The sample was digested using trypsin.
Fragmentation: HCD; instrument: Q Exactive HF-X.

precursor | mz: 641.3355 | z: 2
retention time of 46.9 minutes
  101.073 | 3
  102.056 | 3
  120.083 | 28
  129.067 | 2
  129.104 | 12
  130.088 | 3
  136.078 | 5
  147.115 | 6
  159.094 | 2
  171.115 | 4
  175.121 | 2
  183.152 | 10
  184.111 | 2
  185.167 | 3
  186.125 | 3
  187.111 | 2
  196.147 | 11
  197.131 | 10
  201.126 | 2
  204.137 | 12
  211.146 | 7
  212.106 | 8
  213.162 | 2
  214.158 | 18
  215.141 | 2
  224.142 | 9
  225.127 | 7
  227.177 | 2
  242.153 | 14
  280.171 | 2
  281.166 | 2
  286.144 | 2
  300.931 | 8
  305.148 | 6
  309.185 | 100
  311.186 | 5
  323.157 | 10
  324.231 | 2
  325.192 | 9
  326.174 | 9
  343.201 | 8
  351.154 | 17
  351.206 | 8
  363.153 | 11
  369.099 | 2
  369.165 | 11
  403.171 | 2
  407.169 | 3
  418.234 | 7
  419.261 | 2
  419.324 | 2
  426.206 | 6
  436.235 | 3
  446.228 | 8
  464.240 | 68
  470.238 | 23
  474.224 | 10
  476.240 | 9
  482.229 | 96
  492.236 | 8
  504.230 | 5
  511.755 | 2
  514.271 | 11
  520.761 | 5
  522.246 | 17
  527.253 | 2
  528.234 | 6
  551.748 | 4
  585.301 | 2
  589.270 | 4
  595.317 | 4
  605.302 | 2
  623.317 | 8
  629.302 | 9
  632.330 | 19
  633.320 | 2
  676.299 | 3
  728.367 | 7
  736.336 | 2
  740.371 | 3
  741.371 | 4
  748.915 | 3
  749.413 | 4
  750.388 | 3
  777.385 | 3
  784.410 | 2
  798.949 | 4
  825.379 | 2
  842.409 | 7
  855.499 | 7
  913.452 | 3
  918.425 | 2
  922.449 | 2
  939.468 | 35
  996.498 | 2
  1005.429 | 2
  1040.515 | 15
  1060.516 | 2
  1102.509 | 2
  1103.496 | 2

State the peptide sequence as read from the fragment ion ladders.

Precursor: m/z 641.3355; charge: 2+; neutral mass: 1280.656 Da.

y ladder from the C-terminus, baseline water + proton = 19.018:
y1 147.115: +128.097 = K
y2 204.137: +57.022 = G
y3 351.206: +147.069 = F
y4 514.271: +163.065 = Y
y5 629.302: +115.031 = D
y6 728.367: +99.065 = V
y7 842.409: +114.042 = N
y8 939.468: +97.059 = P
y9 1040.515: +101.047 = T
Subtract the last y ion from the whole peptide (MH+): 241.15 = a gap, perhaps L/I + Q

From a start of one proton (1.007), the b ions read from the N-terminal end:
b2 242.153: +241.146 = a gap, perhaps L/I + Q
b3 343.201: +101.048 = T

So far the sequence reads [gap 241.146]TPNVDYFGK, with masses in place of the unread parts.

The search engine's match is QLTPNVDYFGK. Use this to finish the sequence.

Gap 241.146 -> QL (241.143)
Peptide mass: 1280.640 Da (calculated).

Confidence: 99%
What each peak is:
| m/z | ion |
|---|---|
| 101.073 | a1 |
| 120.083 | imm. F |
| 129.104 | y1-H2O |
| 130.088 | y1-NH3 |
| 136.078 | imm. Y |
| 147.115 | y1 |
| 186.125 | y2-H2O |
| 187.111 | y2-NH3 |
| 204.137 | y2 |
| 214.158 | a2 |
| 224.142 | b2-H2O |
| 225.127 | b2-NH3 |
| 242.153 | b2 |
| 325.192 | b3-H2O |
| 326.174 | b3-NH3 |
| 343.201 | b3 |
| 351.206 | y3 |
| 426.206 | int. PNVD |
| 470.238 | y8^2 |
| 511.755 | y9-H2O^2 |
| 514.271 | y4 |
| 520.761 | y9^2 |
| 589.270 | int. PNVDY |
| 629.302 | y5 |
| 632.330 | parent-H2O^2 |
| 728.367 | y6 |
| 736.336 | int. PNVDYF |
| 750.388 | b7-H2O |
| 825.379 | y7-NH3 |
| 842.409 | y7 |
| 913.452 | b8-H2O |
| 922.449 | y8-NH3 |
| 939.468 | y8 |
| 1040.515 | y9 |
| 1060.516 | b9-H2O |